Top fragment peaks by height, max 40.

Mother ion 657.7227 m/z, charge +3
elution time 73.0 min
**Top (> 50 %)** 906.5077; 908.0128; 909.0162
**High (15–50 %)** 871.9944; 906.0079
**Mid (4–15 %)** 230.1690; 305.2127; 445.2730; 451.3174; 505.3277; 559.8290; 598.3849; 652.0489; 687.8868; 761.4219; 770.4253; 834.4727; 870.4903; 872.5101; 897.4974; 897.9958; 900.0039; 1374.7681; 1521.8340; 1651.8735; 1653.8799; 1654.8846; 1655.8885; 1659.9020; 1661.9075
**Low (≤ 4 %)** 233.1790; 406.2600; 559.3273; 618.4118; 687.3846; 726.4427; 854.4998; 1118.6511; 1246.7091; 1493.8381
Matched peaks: 451.3174 [y1 +K[+304.2071]], 598.3849 [y2 +F], 726.4427 [y3 +Q], 854.4998 [y4 +Q], 406.2600 [b1 +[+304.2071]-T], 505.3277 [b2 +V], 618.4118 [b3 +I], 445.2730 [b5++ +RD], 559.3273 [b7++ +VE], 687.3846 [b9++ +QQ], 872.5101 [b5-NH3], 652.0489 [parent-NH3+++], 305.2127 [whole tag], 559.8290 [b7++ 13C]
Match: [+304.2071]-TVIRDVEQQFK[+304.2071]
Match probability: 90%
PTMs: a TMTpro tag on the N-terminus and a TMTpro tag on K11
Formula: C76[13C]14H149N19[15N]4O25
Theoretical neutral mass: 1970.1446 Da
Mass error: +0.8 ppm
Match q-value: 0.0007
Organism: Homo sapiens
Neutral mass: 1970.146 Da
Order taken from the database: R4-D5, V6-E7

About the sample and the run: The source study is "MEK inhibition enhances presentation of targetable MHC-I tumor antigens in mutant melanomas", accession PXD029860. The sample was taken from Homo sapiens. Sample details: strain: SK-MEL-28; material: melanoma cells. Protease used: trypsin. Fragmentation: HCD; instrument: Orbitrap Exploris 480.